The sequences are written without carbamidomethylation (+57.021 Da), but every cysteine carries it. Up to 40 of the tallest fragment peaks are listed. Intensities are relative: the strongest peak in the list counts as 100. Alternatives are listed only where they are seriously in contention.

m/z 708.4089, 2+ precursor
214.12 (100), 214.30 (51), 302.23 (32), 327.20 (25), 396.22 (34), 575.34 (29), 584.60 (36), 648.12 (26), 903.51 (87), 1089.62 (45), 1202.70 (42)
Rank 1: NVLSVGTAVK[+72.0211]DLK, very weak
Neutral mass: 1414.803 Da
Peak annotations: [(214.12, "b(2)"), (327.20, "b(3)"), (396.22, "b(4)-H2O"), (575.34, "y(4)"), (903.51, "y(8)"), (1089.62, "y(10)"), (1202.70, "y(11)")]

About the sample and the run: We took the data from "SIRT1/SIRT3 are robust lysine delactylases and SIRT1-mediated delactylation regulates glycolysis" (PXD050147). Derived from Homo sapiens. The sample: strain: HepG2; material: cells; health: hepatoblastoma; genotype: SIRT1 knockout; extract: lysine lactylation peptide enrichment (pan anti-Kla). The proteins were cleaved with trypsin. The spectra come from Q Exactive HF, and fragmentation was by HCD.